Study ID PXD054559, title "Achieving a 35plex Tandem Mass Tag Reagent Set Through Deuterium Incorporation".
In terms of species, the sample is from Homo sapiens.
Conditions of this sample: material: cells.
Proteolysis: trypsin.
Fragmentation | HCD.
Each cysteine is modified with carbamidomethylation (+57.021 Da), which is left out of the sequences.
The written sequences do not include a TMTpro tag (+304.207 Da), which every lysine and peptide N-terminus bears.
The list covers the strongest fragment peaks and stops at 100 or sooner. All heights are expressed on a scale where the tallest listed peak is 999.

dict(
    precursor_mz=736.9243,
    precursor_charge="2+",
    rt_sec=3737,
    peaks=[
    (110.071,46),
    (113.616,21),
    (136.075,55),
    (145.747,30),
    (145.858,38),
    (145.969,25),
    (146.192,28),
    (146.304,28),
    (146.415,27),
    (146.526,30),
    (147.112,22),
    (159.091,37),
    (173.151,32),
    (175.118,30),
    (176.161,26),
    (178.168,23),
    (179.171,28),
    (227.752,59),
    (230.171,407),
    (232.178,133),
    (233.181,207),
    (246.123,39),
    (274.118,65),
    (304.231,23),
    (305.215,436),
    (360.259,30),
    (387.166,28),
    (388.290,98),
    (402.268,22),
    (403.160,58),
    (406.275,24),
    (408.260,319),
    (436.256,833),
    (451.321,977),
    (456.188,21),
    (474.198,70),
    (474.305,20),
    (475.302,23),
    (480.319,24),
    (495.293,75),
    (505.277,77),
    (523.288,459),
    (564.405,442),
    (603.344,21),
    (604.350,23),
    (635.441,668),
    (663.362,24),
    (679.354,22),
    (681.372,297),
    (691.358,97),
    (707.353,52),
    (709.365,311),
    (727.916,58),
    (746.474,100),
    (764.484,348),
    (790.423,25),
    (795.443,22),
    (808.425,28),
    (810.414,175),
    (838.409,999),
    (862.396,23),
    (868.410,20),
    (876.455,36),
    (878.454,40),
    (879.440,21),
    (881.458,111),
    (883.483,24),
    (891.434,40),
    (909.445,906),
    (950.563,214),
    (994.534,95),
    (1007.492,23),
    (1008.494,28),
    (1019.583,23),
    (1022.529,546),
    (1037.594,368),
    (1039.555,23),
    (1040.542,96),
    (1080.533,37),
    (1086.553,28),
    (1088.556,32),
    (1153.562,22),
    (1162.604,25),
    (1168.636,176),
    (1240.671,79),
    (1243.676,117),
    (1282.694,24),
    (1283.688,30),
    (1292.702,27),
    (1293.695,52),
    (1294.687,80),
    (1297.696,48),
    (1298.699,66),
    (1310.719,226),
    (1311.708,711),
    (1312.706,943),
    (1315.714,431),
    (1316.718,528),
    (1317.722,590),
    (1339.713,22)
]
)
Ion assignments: 451.321 -> y1 +K, 564.405 -> y2 +L, 635.441 -> y3 +A, 764.484 -> y4 +E, 950.563 -> y5 +W, 1037.594 -> y6 +S, 436.256 -> b1 +M, 523.288 -> b2 +S, 709.365 -> b3 +W, 838.409 -> b4 +E, 909.445 -> b5 +A, 1022.529 -> b6 +L, 746.474 -> y4-H2O, 1019.583 -> y6-H2O, 505.277 -> b2-H2O, 691.358 -> b3-H2O, 891.434 -> b5-H2O, 408.260 -> a1, 495.293 -> a2, 681.372 -> a3, 810.414 -> a4, 994.534 -> a6, 727.916 -> p-H2O(2+), 246.123 -> int(SW-CO), 274.118 -> int(SW), 387.166 -> int(WEA), 403.160 -> int(SWE), 474.198 -> int(SWEA), 159.091 -> Imm-W, 305.215 -> intact tag
Sequences that fit:
1. MSWEALK	0.99
Explained intensity: 58% | Source protein: Pre-mRNA-splicing factor CWC22 homolog (CWC22, Q9HCG8) | Taxon: Homo sapiens